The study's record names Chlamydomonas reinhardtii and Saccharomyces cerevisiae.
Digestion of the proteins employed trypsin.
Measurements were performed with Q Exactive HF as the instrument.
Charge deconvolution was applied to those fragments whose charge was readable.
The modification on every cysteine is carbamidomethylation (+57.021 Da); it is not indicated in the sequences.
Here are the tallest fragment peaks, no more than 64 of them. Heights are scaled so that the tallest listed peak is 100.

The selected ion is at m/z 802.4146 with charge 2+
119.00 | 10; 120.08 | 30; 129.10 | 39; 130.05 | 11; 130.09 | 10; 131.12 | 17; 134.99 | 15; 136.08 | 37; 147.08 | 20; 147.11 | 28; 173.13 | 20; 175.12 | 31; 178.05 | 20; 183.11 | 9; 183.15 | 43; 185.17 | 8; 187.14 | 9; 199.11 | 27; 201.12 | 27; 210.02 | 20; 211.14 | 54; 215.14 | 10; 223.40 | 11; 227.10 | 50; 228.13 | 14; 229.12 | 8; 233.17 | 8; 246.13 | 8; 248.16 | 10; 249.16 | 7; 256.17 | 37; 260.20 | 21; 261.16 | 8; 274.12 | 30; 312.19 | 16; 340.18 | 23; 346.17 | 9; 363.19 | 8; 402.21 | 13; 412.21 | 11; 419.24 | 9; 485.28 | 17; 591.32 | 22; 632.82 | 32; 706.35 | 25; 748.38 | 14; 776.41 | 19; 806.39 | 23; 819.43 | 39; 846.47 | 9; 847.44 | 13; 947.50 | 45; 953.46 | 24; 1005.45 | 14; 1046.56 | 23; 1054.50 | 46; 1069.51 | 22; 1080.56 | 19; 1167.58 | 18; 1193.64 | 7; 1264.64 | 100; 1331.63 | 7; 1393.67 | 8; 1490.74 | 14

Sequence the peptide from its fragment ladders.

Converting the precursor at m/z 802.4146 (2+) to neutral mass gives 1602.815 Da.

y ladder from the C-terminus, baseline water + proton = 19.018:
y1 147.11: +128.09 = K
y2 260.20: +113.09 = L/I
y 806.39: +546.19 = unidentified residues
y 953.46: +147.07 = F
y 1054.50: +101.04 = T
y 1167.58: +113.08 = L/I
y 1264.64: +97.06 = P
y 1490.74: +226.10 = possibly E + P
Mass difference, last y ion to MH+: 113.08 = L/I

b ions read from the N-terminal end; the starting point is a proton (1.007):
b2 211.14: +210.13 = possibly L/I + P
b3 340.18: +129.04 = E

Across the two ladders, b 211.14 to the complement of y 1490.74: 97.05 = P

Result: LPEPLTF[gap 546.19]LK, incomplete where a mass is shown. L stands for leucine or isoleucine, which have the same mass.

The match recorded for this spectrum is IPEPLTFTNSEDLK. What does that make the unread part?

The gap of 546.19 is TNSED, calculated 546.192.
Total: 1602.814 Da calculated, 1602.815 Da from the precursor.

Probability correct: 0.99
Ion assignments: 1264.64 y11+; 211.14 b2+; 1054.50 y9+; 183.15 a2+; 129.10 y1-H2O+; 632.82 y11++; 120.08 immonium F; 147.11 y1+; 953.46 y8+; 340.18 b3+; 806.39 y7+; 260.20 y2+; 1167.58 y10+; 312.19 a3+; 1490.74 y13+; 130.09 y1-NH3+